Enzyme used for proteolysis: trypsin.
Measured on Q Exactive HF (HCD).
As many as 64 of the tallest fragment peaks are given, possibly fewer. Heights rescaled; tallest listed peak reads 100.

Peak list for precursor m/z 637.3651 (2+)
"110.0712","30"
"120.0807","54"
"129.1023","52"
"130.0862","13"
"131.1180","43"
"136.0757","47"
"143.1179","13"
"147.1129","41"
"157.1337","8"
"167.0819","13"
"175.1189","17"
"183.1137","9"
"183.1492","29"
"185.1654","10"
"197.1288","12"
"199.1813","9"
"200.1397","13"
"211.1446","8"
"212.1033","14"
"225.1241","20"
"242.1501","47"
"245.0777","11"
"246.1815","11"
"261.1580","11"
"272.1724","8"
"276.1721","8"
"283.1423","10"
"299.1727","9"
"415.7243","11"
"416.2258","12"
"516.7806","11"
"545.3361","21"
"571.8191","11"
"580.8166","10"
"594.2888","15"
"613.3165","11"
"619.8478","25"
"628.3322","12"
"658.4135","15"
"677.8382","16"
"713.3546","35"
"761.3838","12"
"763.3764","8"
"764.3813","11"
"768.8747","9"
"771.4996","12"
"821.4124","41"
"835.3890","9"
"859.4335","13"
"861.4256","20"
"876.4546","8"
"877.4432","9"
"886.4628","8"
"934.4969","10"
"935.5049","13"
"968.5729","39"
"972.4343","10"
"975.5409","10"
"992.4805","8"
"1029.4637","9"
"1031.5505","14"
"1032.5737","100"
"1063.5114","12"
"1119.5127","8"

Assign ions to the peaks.
147.1129 y1 +K, 246.1815 y2 +V, 545.3361 y5 +GEI, 658.4135 y6 +L, 771.4996 y7 +L, 975.5409 y9 +GM(ox), 1032.5737 y10 +G, 580.8166 y11^2+ +Q, 242.1501 b2 +LQ, 299.1727 b3 +G, 129.1023 y1-18, 130.0862 y1-17, 968.5729 y10-64, 571.8191 y11-18^2+, 225.1241 b2-17

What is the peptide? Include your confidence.
#1 LQGGM(ox)LLGEIVK	firm, 99%
Probable co-eluting peptide: QVDKEYLPIGGLGEFNK (3+), giving 261.1580 y2, 594.2888 y5, 821.4124 y8, 934.4969 y9, 1031.5505 y10